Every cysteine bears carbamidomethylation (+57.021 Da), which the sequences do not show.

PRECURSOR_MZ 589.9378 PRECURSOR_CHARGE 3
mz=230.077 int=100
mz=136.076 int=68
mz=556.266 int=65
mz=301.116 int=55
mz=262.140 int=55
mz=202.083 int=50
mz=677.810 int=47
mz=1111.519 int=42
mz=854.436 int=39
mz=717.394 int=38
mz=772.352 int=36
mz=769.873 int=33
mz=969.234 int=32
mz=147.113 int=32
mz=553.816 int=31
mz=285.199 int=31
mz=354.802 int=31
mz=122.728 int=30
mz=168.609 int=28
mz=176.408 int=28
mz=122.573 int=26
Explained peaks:
147.113 → y1
202.083 → a2
230.077 → b2
262.140 → y2
301.116 → b3
556.266 → y9++
677.810 → y12++
769.873 → y14++
854.436 → y7
1111.519 → y9
Rank 1: NDALGADPCHLINDDK
Confidence: 0.90
Modified residues: only the fixed ones; Calculated monoisotopic mass: 1766.7894 Da; Matched intensity: 58%; Measured neutral mass: 1766.792 Da; Residues whose order the peaks leave open: N1-D2, G5-D7, P8-C9, H10-D14

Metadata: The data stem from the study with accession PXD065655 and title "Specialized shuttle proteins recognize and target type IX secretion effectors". Source species: Flavobacterium johnsoniae. The sample: strain: CJ1827 (streptomycin-resistant derivative of ATCC 17061); material: cell lysate; medium: Casitone Yeast Extract (CYE); extract: anti-GFP co-immunoprecipitation after DSSO cross-linking. Proteins were proteolysed with trypsin. The peptides were measured on Q Exactive Plus. Fragment peaks have been charge-reduced to 1+ wherever their charge could be determined.